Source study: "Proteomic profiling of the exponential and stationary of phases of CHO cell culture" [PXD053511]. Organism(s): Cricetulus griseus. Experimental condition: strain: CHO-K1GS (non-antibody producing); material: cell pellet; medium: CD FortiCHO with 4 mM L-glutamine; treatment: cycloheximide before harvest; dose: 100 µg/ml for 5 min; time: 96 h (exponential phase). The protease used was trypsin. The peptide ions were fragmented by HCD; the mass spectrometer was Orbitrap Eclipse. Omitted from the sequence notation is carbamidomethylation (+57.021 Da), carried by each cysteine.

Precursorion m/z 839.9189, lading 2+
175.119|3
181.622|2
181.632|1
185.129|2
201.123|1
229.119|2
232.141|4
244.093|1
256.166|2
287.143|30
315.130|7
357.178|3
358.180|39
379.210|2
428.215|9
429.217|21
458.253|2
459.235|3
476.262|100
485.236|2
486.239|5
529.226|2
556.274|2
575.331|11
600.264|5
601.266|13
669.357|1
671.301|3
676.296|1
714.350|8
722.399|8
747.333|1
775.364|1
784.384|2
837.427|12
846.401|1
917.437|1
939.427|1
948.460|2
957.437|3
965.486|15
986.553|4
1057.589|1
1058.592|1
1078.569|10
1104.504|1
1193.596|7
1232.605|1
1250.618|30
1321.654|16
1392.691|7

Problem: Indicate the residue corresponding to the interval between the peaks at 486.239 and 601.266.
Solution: It works out to 115.027, which fits aspartate (D) (residue mass 115.027).

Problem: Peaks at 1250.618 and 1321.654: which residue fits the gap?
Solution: gap=71.036; residue=alanine (A); residue mass=71.037

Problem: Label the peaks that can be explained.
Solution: 175.119 -> y1 +R, 232.141 -> y2 +G, 379.210 -> y3 +F, 476.262 -> y4 +P, 575.331 -> y5 +V, 722.399 -> y6 +F, 837.427 -> y7 +D, 965.486 -> y8 +Q, 1078.569 -> y9 +L, 1193.596 -> y10 +D, 1250.618 -> y11 +G, 1321.654 -> y12 +A, 1392.691 -> y13 +A, 287.143 -> b2 +(ac)-MI, 358.180 -> b3 +A, 429.217 -> b4 +A, 486.239 -> b5 +G, 601.266 -> b6 +D, 714.350 -> b7 +L, 957.437 -> b9 +QD, 1104.504 -> b10 +F, 458.253 -> y4-H2O, 459.235 -> y4-NH3, 948.460 -> y8-NH3, 1232.605 -> y11-H2O, 939.427 -> b9-H2O, 185.129 -> int(IA), 201.123 -> int(DL-CO), 229.119 -> int(DL), 244.093 -> int(QD), 256.166 -> int(IAA), 315.130 -> int(AAGD), 357.178 -> int(DLQ)

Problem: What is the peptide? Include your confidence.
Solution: {"(ac)-MIAAGDLQDFVPFGR": "near certain, 99%"}